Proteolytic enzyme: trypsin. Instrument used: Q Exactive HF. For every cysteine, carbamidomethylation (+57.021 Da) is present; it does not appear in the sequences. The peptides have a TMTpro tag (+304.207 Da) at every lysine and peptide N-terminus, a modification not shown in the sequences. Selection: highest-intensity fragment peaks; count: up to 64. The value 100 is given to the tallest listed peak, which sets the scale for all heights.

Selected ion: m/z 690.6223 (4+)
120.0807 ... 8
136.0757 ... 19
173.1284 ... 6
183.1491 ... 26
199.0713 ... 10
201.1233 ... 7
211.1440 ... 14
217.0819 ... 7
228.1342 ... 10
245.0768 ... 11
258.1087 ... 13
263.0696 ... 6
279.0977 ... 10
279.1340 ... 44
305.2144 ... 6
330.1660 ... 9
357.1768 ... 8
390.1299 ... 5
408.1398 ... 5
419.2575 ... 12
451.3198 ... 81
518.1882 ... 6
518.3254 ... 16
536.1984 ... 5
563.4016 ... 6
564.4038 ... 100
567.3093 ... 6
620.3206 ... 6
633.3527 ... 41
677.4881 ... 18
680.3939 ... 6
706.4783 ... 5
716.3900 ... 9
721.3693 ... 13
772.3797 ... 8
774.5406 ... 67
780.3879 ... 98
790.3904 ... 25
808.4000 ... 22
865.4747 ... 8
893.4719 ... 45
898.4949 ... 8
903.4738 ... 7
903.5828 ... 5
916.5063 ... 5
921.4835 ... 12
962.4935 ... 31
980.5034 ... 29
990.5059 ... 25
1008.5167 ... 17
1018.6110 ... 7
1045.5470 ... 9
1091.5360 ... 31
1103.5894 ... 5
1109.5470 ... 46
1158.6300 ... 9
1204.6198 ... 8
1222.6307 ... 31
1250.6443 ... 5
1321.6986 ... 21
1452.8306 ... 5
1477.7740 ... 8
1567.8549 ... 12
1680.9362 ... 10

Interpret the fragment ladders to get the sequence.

The neutral mass is 2758.460 Da for the 4+ precursor at m/z 690.6223.

Reading from the C-terminal end, the y series starts at water plus a proton (19.018):
y1 451.3198: +432.3020 = K(+304.21)
y2 564.4038: +113.0840 = L/I
y3 677.4881: +113.0843 = L/I
y4 774.5406: +97.0525 = P
y5 903.5828: +129.0422 = E
y6 1018.6110: +115.0282 = D
Remainder from the last y ion to MH+: 1740.86 = a gap that this step does not resolve

Beginning at a proton (1.007), read the b ions from the N-terminus:
b1 419.2575: +418.2502 = N with the terminal +304.21
b2 518.3254: +99.0679 = V
b3 633.3527: +115.0273 = D
b4 780.3879: +147.0352 = M(+15.99)
b5 893.4719: +113.0840 = L/I
b6 980.5034: +87.0315 = S
b7 1109.5470: +129.0436 = E
b8 1222.6307: +113.0837 = L/I
b9 1321.6986: +99.0679 = V

Across the two ladders, b 1321.6986 to the complement of y 1018.6110: 420.17 = a gap that this step does not resolve

Together the steps give NVDM[Oxidation]LSELV[420.17]DEPLLK, with each open stretch written as its mass. Each L may be isoleucine.

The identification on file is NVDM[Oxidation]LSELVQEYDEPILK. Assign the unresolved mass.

420.17 Da is QEY, whose residues add up to 420.164.
Total: 2758.460 Da calculated, 2758.460 Da from the precursor.

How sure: high
Ions assigned: 564.4038 y2, 780.3879 b4, 451.3198 y1, 774.5406 y4, 1109.5470 b7, 893.4719 b5, 633.3527 b3, 1222.6307 b8, 1091.5360 b7-H2O, 962.4935 b6-H2O, 980.5034 b6, 183.1491 internal-PI-CO, 1321.6986 b9, 136.0757 immonium Y, 677.4881 y3, 518.3254 b2, 211.1440 internal-PI, 258.1087 internal-QE, 419.2575 b1, 245.0768 internal-DE, 279.0977 internal-YD, 228.1342 internal-VQ, 199.0713 internal-SE-H2O, 716.3900 b4-CH4SO, 1158.6300 b8-CH4SO, 330.1660 internal-LSE, 1045.5470 b7-CH4SO, 357.1768 internal-VQE, 1204.6198 b8-H2O, 865.4747 a5, 201.1233 internal-LS, 1018.6110 y6, 217.0819 internal-SE, 173.1284 internal-LS-CO, 263.0696 internal-DM[Oxidation], 305.2144 whole tag, 390.1299 internal-EYD-H2O, 903.5828 y5, 408.1398 internal-EYD, 536.1984 internal-QEYD, 916.5063 b6-CH4SO